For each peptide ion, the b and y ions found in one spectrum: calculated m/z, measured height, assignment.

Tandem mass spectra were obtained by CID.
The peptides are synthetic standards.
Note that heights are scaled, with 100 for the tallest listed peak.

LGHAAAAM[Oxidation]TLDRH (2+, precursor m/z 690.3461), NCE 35
296.664	3% = b7++
308.172	24% = b3
312.178	18% = y2
379.209	18% = b4
427.205	13% = y3
450.246	29% = b5
477.247	4% = b10++
501.245	3% = y9++
521.283	33% = b6
536.764	22% = y10++
540.289	5% = y4
592.320	20% = b7
605.293	100% = y11++
612.811	46% = b12++
633.804	50% = y12++
641.337	46% = y5
739.356	11% = b8
788.372	20% = y6
840.403	5% = b9
859.409	32% = y7
930.446	43% = y8
953.487	9% = b10
1001.483	53% = y9
1068.514	18% = b11
1072.520	38% = y10
1224.615	32% = b12

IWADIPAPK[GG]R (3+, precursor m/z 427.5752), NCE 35
175.119	2% = y1
257.658	54% = y3++
300.171	30% = b2
341.703	100% = y5++
371.208	2% = b3
398.245	28% = y6++
417.257	3% = y2
455.759	2% = y7++
486.235	19% = b4
491.277	67% = y8++
514.310	98% = y3
584.317	32% = y9++
585.347	13% = y4
599.319	52% = b5
682.399	18% = y5
696.372	3% = b6
767.409	6% = b7

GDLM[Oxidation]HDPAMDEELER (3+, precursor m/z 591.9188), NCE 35
175.119	4% = y1
209.126	1% = y3++
286.140	4% = b3
304.162	17% = y2
338.169	3% = y5++
343.134	2% = b6++
391.661	5% = b7++
395.682	14% = y6++
417.246	38% = y3
427.179	67% = b8++
433.175	2% = b4
461.203	42% = y7++
492.699	74% = b9++
496.721	2% = y8++
545.248	37% = y9++
546.288	58% = y4
550.213	50% = b10++
570.234	24% = b5
602.761	4% = y10++
614.734	24% = b11++
671.291	8% = y11++
675.331	39% = y5
679.255	30% = b12++
685.261	22% = b6
735.797	23% = b13++
744.808	12% = y12++
782.314	3% = b7
790.358	100% = y6
800.319	16% = b14++
801.350	14% = y13++
853.351	47% = b8
921.398	36% = y7
984.391	19% = b9
992.435	2% = y8
1099.418	5% = b10

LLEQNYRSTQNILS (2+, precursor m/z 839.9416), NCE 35
617.315	4% = b10++
674.336	23% = b11++
675.367	12% = y6
726.857	2% = y12++
730.878	100% = b12++
761.383	2% = b6
762.399	2% = y7
783.400	1% = y13++
787.420	56% = b13++
917.484	5% = b7
918.500	4% = y8
1004.516	2% = b8
1081.564	2% = y9
1105.564	3% = b9
1195.607	1% = y10
1233.622	6% = b10
1347.665	3% = b11
1460.749	2% = b12

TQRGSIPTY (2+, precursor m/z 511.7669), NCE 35
182.081	4% = y1
283.129	2% = y2
370.706	5% = b7++
380.182	78% = y3
386.215	1% = b3
421.230	21% = b8++
461.243	3% = y8++
493.266	6% = y4
530.268	2% = b5
643.352	100% = b6
740.405	1% = b7
793.420	2% = y7
841.453	8% = b8

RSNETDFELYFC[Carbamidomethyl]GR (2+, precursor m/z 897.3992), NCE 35
358.183	2% = b3
392.171	2% = y3
487.226	9% = b4
539.240	4% = y4
588.274	3% = b5
702.303	6% = y5
703.301	85% = b6
815.387	23% = y6
850.369	4% = b7
944.429	4% = y7
979.412	22% = b8
1091.498	100% = y8
1092.496	54% = b9
1206.525	5% = y9
1255.559	13% = b10
1307.573	15% = y10
1402.627	8% = b11
1436.615	2% = y11
1550.658	3% = y12
1562.658	1% = b12
1619.679	4% = b13
1637.690	8% = y13